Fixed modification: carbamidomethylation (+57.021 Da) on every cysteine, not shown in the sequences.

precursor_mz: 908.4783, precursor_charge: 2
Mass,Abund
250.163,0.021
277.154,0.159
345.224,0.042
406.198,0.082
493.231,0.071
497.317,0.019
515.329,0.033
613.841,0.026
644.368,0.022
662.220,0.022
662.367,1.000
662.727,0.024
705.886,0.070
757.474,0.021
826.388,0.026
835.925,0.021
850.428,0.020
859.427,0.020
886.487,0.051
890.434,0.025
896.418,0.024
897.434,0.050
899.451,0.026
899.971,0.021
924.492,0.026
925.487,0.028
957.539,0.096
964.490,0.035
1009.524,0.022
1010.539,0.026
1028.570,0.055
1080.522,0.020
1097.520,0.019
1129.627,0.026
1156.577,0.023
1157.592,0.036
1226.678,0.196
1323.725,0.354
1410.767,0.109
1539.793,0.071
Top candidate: YLESPPTAAELEAVLGR (0.99)
Theoretical neutral mass: 1814.9414 Da
Mass error: +0.3 ppm
Matched intensity: 82%
Taxon: Myxococcus xanthus
Precursor neutral mass: 1814.942 Da
Residues the ladder does not order: Y1-L2, E10-L11, A13-V14, L15-R17
Matched peaks: y3 +LGR (345.224), y5 +AV (515.329), y6 +E (644.368), y8 +EL (886.487), y9 +A (957.539), y10 +A (1028.570), y11 +T (1129.627), y12 +P (1226.678), y12 2+ (613.841), y13 +P (1323.725), y13 2+ (662.367), y14 +S (1410.767), y14 2+ (705.886), y15 +E (1539.793), b2 +YL (277.154), b3 +E (406.198), b4 +S (493.231), b8 (859.427), p-NH3 2+ (899.971)

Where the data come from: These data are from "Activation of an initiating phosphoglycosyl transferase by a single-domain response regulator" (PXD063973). The sample is from Myxococcus xanthus DK 1622. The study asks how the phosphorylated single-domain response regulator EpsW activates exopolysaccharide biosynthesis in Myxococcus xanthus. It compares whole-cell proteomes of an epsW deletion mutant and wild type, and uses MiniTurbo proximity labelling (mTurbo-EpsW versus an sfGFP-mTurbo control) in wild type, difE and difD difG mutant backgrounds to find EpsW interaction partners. The protease used was trypsin. Instrument: Orbitrap Exploris 480 (fragmentation by HCD).